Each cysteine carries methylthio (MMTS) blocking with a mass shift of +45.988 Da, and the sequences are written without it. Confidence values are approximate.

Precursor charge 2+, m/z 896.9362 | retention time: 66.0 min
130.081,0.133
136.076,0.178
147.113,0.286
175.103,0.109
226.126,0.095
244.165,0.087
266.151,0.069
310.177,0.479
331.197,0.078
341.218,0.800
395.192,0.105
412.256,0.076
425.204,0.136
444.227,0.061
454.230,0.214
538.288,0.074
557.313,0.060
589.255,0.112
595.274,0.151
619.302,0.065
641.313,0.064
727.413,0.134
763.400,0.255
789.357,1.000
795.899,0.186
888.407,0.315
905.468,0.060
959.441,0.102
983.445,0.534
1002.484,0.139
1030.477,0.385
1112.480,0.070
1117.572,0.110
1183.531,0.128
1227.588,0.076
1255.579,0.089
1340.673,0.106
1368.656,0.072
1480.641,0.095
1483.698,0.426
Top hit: MAPYRGPDAAPGALDYK (confidence 99%)
Mods: none
Monoisotopic mass: 1791.8614 Da
Error: -2.0 ppm
Cleavages seen: 9 of 16
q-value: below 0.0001
Source protein: Alpha-actinin-4 (ACTN4, Q90734)
Protein positions: 876-892
Protein's organism: Gallus gallus
Residues whose order the peaks leave open: M1-A2, P3-R5, G6-D8, P11-A13
Fragment matches:
| m/z | ion |
|---|---|
| 310.18 | y2 |
| 1483.70 | b15 |
| 1030.48 | b10 |
| 888.41 | b8 |
| 147.11 | y1 |
| 763.40 | y7 |
| 454.23 | internal PGALD |
| 795.90 | y15++ |
| 136.08 | immonium Y |
| 1002.48 | y10-H2O |
| 425.20 | y3 |
| 959.44 | b9 |
| 1255.58 | b13 |
| 1227.59 | a13 |
| 538.29 | y4 |
| 619.30 | b5 |
| 905.47 | y9 |
Looks chimeric with: SEPPAEAEPPAEPCAPR [z=2] - y5 589.26, y9 983.45, y10 1112.48, y11 1183.53

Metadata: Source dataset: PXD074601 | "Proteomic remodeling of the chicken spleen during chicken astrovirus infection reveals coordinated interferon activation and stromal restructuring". Material from Gallus gallus was analysed. Sample conditions: strain: specific-pathogen-free White Leghorn; material: spleen; time: 4 days post-infection. enzyme=trypsin. Instrument: Q Exactive.